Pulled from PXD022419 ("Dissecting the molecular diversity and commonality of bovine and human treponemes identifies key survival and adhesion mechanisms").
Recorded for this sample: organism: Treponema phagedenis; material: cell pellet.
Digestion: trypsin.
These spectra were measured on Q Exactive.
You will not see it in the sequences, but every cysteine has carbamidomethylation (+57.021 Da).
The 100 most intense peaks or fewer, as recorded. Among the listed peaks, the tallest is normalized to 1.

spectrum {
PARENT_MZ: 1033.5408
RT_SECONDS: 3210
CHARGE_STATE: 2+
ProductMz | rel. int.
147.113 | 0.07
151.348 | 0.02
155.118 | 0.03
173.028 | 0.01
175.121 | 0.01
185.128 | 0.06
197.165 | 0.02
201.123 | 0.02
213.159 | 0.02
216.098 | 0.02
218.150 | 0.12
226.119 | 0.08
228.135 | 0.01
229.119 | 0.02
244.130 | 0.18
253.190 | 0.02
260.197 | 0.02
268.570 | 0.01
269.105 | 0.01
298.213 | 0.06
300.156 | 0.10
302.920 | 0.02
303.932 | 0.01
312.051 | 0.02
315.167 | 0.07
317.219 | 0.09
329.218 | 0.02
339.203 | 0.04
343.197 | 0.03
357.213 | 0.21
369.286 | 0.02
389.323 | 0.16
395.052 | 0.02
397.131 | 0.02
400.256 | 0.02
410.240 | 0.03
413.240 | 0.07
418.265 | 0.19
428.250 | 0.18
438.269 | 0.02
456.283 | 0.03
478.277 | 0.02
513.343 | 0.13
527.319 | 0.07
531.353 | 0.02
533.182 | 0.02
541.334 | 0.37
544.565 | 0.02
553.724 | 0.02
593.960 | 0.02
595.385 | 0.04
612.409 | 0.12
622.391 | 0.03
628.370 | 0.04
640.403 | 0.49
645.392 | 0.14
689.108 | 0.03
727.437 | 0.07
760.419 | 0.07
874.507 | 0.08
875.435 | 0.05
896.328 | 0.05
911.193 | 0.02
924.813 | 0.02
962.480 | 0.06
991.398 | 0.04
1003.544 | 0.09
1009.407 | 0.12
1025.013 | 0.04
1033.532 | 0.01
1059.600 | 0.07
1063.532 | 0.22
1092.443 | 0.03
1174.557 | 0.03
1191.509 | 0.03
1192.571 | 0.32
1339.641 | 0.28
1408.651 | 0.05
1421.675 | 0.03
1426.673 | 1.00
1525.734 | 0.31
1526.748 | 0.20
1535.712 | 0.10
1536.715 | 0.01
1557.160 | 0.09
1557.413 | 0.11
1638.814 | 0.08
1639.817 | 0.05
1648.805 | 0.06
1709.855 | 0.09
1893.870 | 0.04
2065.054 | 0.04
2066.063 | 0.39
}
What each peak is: {"147.113": "y1", "218.150": "y2", "317.219": "y3", "418.265": "y4", "531.353": "y5", "645.392": "y6", "760.419": "y7", "875.435": "y8", "962.480": "y9", "1063.532": "y10", "1192.571": "y11", "1339.641": "y12", "1426.673": "y13", "1525.734": "y14", "1638.814": "y15", "1709.855": "y16", "244.130": "b2", "357.213": "b3", "428.250": "b4", "541.334": "b5", "640.403": "b6", "727.437": "b7", "874.507": "b8", "1003.544": "b9", "1421.675": "b13", "1535.712": "b14", "1648.805": "b15", "201.123": "y2-NH3", "400.256": "y4-H2O", "513.343": "y5-H2O", "628.370": "y6-NH3", "1174.557": "y11-H2O", "1408.651": "y13-H2O", "226.119": "b2-H2O", "339.203": "b3-H2O", "410.240": "b4-H2O", "622.391": "b6-H2O", "329.218": "a3", "612.409": "a6", "1025.013": "parent-NH3²⁺", "1033.532": "parent²⁺", "2066.063": "parent", "185.128": "internal IA", "213.159": "internal LV", "228.135": "internal NI", "229.119": "internal DI", "298.213": "internal IAL", "300.156": "internal DIA", "413.240": "internal DIAL", "1526.748": "y14 iso1", "1536.715": "b14 iso1", "1639.817": "y15 iso1"}
Top candidate: KDIALVSFETSDN(+0.98)NITVAK, probability 0.99
Modifications: deamidation on N13
Molecular formula: C90H148N22O33
Calculated mass: 2065.0579 Da
Mass error: +4.4 ppm
Bonds covered: 17 of 18
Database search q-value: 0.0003
Protein match: Do family serine endopeptidase (FUT82_02860, A0A0B7GXS8)
Protein positions: 172-190
Residues whose order the peaks leave open: K1-D2